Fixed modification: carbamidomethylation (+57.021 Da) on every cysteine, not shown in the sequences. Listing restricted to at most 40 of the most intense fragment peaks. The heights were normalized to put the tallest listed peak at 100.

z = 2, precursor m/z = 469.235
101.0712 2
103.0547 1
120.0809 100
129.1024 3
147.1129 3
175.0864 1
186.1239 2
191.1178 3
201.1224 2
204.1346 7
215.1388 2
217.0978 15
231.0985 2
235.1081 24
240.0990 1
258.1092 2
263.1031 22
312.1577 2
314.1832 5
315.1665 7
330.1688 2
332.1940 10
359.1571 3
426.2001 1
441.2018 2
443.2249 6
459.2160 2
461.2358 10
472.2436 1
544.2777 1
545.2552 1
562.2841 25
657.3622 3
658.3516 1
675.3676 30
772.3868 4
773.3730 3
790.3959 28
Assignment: FDLTEQGK (99%)
Molecular formula: C41H64N10O15
Intensity explained: 91%
Bond coverage: 7 of 7
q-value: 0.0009
Protein match: RRM domain-containing protein (BV898_06904, A0A1W0WV47)
Species: Hypsibius exemplaris
Peak identities: Imm-Q (101.0712) | Imm-F (120.0809) | y1-H2O (129.1024) | y1 (147.1129) | y2-H2O (186.1239) | y2 (204.1346) | internal-LT (215.1388) | internal-TE (231.0985) | a2 (235.1081) | internal-EQ-H2O (240.0990) | internal-EQ (258.1092) | b2 (263.1031) | internal-DLT-H2O (312.1577) | y3-H2O (314.1832) | y3-NH3 (315.1665) | internal-DLT (330.1688) | y3 (332.1940) | internal-TEQ (359.1571) | y4-H2O (443.2249) | y4 (461.2358) | internal-LTEQ (472.2436) | y5-H2O (544.2777) | y5-NH3 (545.2552) | y5 (562.2841) | y6-H2O (657.3622) | y6 (675.3676) | y7-H2O (772.3868) | y7-NH3 (773.3730) | y7 (790.3959)

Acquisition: The study's record names Ramazzottius varieornatus and Hypsibius exemplaris. Conditions of this sample: material: storage cells; treatment: starved 48 h. Protease used: trypsin. The instrument in this experiment was Orbitrap Exploris 480; ions were fragmented by HCD.